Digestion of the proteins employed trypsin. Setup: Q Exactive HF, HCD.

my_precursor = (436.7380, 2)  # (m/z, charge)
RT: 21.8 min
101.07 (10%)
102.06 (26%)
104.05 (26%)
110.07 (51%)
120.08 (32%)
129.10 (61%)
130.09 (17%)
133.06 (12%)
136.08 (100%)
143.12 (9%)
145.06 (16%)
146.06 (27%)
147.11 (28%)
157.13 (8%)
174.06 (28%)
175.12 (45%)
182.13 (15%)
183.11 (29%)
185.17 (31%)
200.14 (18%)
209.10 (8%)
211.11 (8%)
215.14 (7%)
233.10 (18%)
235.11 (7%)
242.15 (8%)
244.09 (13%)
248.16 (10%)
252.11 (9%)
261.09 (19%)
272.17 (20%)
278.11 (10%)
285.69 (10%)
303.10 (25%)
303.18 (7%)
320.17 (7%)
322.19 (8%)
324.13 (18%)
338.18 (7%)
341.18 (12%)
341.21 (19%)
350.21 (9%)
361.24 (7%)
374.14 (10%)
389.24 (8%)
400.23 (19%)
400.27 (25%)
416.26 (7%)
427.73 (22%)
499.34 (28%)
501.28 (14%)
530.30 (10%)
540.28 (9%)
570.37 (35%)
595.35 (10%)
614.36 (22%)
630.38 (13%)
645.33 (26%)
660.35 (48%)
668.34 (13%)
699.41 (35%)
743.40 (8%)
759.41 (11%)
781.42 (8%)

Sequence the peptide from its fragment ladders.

From precursor m/z 436.7380 and charge 2+, the neutral mass comes to 871.461 Da.

Series: y; read from: C-terminus; start: water plus a proton (19.018):
y1 175.12: +156.10 = R
y2 272.17: +97.05 = P
y3 400.27: +128.10 = K
y4 499.34: +99.07 = V
y5 570.37: +71.03 = A
y6 699.41: +129.04 = E
What remains between the final y ion and the whole peptide (MH+)? 173.06 = M with the terminal +42.01

From a start of one proton (1.007), the b ions read from the N-terminal end:
b1 174.06: +173.05 = M with the terminal +42.01
b2 303.10: +129.04 = E
b3 374.14: +71.04 = A

With a calculated mass of 871.459 Da, (ac)-MEAVKPR is the matched peptide.

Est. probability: 99%
Labelled peaks: {"immonium E": 102.06, "immonium M": 104.05, "a1": 146.06, "b1": 174.06, "y1": 175.12, "y2": 272.17, "y5 2+": 285.69, "b2": 303.10, "y6-H2O 2+": 341.21, "y6 2+": 350.21, "b3": 374.14, "y3": 400.27, "prec-H2O 2+": 427.73, "y4": 499.34, "y5": 570.37, "y6": 699.41}